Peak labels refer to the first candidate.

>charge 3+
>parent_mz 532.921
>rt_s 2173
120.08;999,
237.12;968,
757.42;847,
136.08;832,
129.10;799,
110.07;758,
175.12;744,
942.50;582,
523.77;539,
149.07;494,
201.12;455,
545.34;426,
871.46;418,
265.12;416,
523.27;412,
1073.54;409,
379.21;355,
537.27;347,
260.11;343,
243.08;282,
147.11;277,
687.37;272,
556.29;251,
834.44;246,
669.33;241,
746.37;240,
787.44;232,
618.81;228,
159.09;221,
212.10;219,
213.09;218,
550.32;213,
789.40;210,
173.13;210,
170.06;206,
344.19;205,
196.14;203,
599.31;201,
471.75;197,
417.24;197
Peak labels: y1 (175.12); y3 (417.24); y4 (545.34); y6 (757.42); y6(2+) (379.21); y7 (871.46); y8 (942.50); y8(2+) (471.75); y9 (1073.54); y9(2+) (537.27); y10(2+) (618.81); y11(2+) (669.33); b2 (260.11); b2-NH3 (243.08); int(NP) (212.10); int(PD) (213.09); int(TY-CO) (237.12); int(TY) (265.12); immonium Y (136.08)
Assignment: MQTYMANPDKIER - very high
Molecular formula: C67H109N19O22S2
Matched intensity: 52%
Bonds covered: 9 of 12
Observed mass: 1595.741 Da
Residues whose order the peaks leave open: M1-Q2, P8-D9, I11-E12

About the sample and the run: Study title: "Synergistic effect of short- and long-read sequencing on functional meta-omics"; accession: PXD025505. Sample details: organism: human gut metagenome; material: feces; clinical group: healthy; extract: protein fraction from sequential DNA/RNA/protein extraction, in-gel tryptic digest. Cleavage enzyme: trypsin. Instrument | Q Exactive HF.